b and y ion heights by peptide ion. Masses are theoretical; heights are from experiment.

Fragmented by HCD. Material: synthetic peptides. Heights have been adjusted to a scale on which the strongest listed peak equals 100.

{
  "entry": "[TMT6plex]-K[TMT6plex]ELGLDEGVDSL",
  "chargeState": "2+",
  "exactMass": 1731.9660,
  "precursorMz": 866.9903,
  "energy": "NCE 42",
  "mass_to_charge": [132.102, 219.134, 334.161, 557.847, 587.428, 622.369, 650.879, 700.414, 716.471, 757.927, 829.555, 886.576, 999.660, 1114.687, 1243.730, 1300.751],
  "I": [6, 10, 1, 100, 10, 28, 35, 3, 11, 12, 5, 8, 2, 11, 3, 5],
  "annotation": ["y1", "y2", "y3", "b6(2+)", "b1", "b7(2+)", "b8(2+)", "b9(2+)", "b2", "b10(2+)", "b3", "b4", "b5", "b6", "b7", "b8"]
}

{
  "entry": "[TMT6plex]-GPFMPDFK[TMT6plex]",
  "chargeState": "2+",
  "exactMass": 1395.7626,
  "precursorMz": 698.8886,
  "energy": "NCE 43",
  "mass_to_charge": [287.192, 376.276, 384.244, 523.344, 531.313, 638.371, 662.353, 735.424, 866.464, 874.433, 1013.533, 1021.501, 1110.586],
  "I": [80, 44, 13, 100, 84, 7, 36, 60, 9, 19, 2, 1, 4],
  "annotation": ["b1", "y1", "b2", "y2", "b3", "y3", "b4", "y4", "y5", "b6", "y6", "b7", "y7"]
}

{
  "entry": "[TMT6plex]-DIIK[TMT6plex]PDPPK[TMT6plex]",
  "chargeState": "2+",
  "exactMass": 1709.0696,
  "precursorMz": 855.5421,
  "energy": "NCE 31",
  "mass_to_charge": [345.197, 376.276, 458.281, 473.328, 570.381, 570.855, 571.365, 683.447, 782.461, 928.623, 1139.719, 1140.703],
  "I": [3, 17, 3, 4, 100, 25, 20, 7, 5, 14, 8, 87],
  "annotation": ["b1", "y1", "b2", "y2", "y3", "b6(2+)", "b3", "y8(2+)", "y5", "b4", "y6", "b6"]
}

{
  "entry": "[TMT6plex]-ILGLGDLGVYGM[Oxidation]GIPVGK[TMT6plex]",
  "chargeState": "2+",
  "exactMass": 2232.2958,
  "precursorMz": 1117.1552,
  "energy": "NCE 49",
  "mass_to_charge": [343.254, 376.276, 433.297, 456.338, 513.360, 532.366, 626.444, 629.418, 683.465, 742.502, 798.492, 911.576, 968.598, 1067.666, 1230.729, 1287.751],
  "I": [100, 17, 45, 48, 58, 11, 18, 52, 11, 2, 70, 11, 27, 6, 1, 2],
  "annotation": ["b1", "y1", "y2", "b2", "b3", "y3", "b4", "y4", "b5", "y5", "b6", "b7", "b8", "b9", "b10", "b11"]
}

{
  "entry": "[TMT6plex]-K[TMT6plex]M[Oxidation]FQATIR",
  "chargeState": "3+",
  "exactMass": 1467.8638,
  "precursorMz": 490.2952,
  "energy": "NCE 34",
  "mass_to_charge": [175.119, 288.203, 294.218, 367.735, 389.251, 441.270, 460.288, 505.299, 540.817, 587.428, 588.346, 591.341, 647.883, 735.415, 882.450],
  "I": [100, 5, 26, 10, 3, 16, 24, 18, 25, 2, 25, 60, 15, 9, 2],
  "annotation": ["y1", "y2", "b1(2+)", "b2(2+)", "y3", "b3(2+)", "y4", "b4(2+)", "b5(2+)", "b1", "y5", "b6(2+)", "b7(2+)", "y6", "y7"]
}

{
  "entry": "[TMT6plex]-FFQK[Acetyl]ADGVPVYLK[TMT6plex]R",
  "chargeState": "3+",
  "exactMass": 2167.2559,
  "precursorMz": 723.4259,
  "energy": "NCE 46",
  "mass_to_charge": [175.119, 377.239, 411.739, 502.826, 524.307, 532.377, 580.871, 645.461, 652.366, 808.524, 822.471, 893.508, 907.593, 1004.645, 1008.535, 1065.557, 1160.735, 1164.625],
  "I": [100, 94, 36, 48, 74, 12, 11, 11, 87, 21, 37, 18, 9, 76, 39, 24, 16, 12],
  "annotation": ["y1", "b1", "b4(2+)", "y6(2+)", "b2", "y2", "y8(2+)", "y3", "b3", "y4", "b4", "b5", "y5", "y6", "b6", "b7", "y8", "b8"]
}